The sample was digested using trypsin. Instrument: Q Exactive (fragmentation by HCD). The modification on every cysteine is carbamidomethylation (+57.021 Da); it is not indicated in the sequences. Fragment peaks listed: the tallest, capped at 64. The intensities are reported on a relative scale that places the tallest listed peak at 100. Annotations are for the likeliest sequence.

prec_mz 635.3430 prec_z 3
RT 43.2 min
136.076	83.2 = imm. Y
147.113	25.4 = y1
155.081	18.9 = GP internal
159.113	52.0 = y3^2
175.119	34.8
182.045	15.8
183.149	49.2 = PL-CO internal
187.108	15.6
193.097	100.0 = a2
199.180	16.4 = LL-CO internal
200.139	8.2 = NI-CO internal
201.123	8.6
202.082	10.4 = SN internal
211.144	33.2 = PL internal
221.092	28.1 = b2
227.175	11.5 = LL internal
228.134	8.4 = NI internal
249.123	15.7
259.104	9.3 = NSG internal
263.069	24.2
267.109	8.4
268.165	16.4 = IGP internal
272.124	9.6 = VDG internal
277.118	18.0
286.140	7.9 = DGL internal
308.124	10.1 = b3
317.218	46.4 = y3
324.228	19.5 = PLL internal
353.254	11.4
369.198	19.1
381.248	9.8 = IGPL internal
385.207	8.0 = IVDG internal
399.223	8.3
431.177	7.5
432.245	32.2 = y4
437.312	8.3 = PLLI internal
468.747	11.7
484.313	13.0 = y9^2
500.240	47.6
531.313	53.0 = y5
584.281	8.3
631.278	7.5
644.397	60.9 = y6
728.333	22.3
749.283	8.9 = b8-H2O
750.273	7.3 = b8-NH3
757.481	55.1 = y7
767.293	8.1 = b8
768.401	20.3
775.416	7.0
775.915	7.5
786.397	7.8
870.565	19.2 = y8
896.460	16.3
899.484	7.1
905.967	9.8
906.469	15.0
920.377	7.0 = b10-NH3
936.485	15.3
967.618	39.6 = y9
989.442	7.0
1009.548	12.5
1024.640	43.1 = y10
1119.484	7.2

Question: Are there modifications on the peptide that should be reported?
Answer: No, none to report.

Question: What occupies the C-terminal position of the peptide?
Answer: K, lysine.

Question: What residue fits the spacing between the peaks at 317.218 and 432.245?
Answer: A residue mass of 115.027, that of aspartate (D), matches the observed gap of 115.027.

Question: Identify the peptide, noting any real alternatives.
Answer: GYSSNSGNIGPLLIVDGLK
Certainty: secure, 99%

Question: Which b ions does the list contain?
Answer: b2, b3 and b8.

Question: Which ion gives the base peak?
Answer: Assignment for m/z 193.097: a2, i.e. the first 2 residues (GY), charge 1+, minus CO.

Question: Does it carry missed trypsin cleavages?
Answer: The peptide contains none.